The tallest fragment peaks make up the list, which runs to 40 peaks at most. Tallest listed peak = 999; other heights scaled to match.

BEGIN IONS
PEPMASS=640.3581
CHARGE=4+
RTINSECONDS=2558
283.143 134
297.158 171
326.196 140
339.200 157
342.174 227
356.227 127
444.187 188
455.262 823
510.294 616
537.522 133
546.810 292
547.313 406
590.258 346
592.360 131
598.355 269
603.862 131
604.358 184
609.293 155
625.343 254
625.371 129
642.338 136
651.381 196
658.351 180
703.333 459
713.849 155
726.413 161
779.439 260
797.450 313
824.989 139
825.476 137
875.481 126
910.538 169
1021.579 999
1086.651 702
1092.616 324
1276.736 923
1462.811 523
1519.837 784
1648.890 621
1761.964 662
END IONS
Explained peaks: 444.187: internal EGWA, 455.262: b6, 546.810: y10^2+, 651.381: b8-18, 779.439: b9-18, 797.450: b9, 910.538: b10, 1021.579: y9, 1092.616: y10, 1276.736: y12, 1462.811: y13, 1519.837: y14, 1648.890: y15, 1761.964: y16
Peptide: IGAAAAITQLEGWAIAPNHKDAIVK 90%
Elemental formula: C116H188N32O33 | Theoretical neutral mass: 2557.4017 Da | Precursor mass error: +0.6 ppm | Explained intensity: 55% | Cleavages seen: 8 of 24 | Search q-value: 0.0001 | Source protein: Putative pterin-4-alpha-carbinolamine dehydratase (CCNA_00245, B8GYB5) | Location: 6-30 | Order not shown by the fragments: I1-A6, I7-Q9, A14-I15, P17-K25

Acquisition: The analysed material came from Caulobacter vibrioides NA1000. The study examines how Caulobacter vibrioides delivers copper to its aa3-type and cbb3-type cytochrome c oxidases, including the roles of the FixI ATPase, the PccA chaperone, CtaG and the outer membrane receptor TccA. Label-free proteomics compared whole-cell proteomes of wild type and Cu-trafficking or oxidase mutants, and of cells grown aerobically or microaerobically in PYE medium. The sample: strain: NA1000; material: whole cells. Protease used: trypsin. The data come from timsTOF Pro.